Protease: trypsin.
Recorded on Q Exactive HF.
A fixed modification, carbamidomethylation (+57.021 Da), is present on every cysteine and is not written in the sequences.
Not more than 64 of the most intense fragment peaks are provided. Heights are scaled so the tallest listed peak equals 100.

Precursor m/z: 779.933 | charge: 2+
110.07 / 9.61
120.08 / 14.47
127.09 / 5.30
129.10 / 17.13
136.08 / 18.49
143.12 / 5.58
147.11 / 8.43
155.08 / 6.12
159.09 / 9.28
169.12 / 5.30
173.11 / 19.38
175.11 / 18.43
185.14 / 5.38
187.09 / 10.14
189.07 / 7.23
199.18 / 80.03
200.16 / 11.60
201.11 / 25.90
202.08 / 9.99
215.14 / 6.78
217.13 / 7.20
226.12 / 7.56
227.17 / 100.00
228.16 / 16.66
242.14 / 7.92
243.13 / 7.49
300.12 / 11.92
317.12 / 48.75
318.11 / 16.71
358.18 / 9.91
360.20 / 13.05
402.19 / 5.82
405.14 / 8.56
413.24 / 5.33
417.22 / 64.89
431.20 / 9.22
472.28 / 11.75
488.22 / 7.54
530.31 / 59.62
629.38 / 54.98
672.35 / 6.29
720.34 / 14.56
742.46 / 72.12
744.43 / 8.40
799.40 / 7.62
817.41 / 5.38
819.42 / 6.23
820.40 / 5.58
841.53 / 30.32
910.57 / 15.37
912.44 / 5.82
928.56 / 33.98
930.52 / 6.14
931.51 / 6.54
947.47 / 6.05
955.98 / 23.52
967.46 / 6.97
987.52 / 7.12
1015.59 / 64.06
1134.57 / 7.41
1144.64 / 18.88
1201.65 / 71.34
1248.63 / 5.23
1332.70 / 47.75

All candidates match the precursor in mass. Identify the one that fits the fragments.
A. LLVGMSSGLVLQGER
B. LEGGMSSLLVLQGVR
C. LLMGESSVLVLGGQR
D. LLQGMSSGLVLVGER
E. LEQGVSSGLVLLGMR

The peptide is LLMGESSVLVLGGQR (C). Matched b and y fragment ions: 2 for A, 3 for B, 13 for C, 2 for D and 1 for E.

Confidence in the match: 0.99
Assignments: {"227.17": "b2", "318.11": "internal-MGE", "360.20": "y3", "405.14": "internal-MGES", "417.22": "y4", "431.20": "internal-LMGE", "530.31": "y5", "629.38": "y6", "742.46": "y7", "799.40": "b8-H2O", "817.41": "b8", "841.53": "y8", "928.56": "y9", "1015.59": "y10", "1144.64": "y11", "1201.65": "y12", "1332.70": "y13"}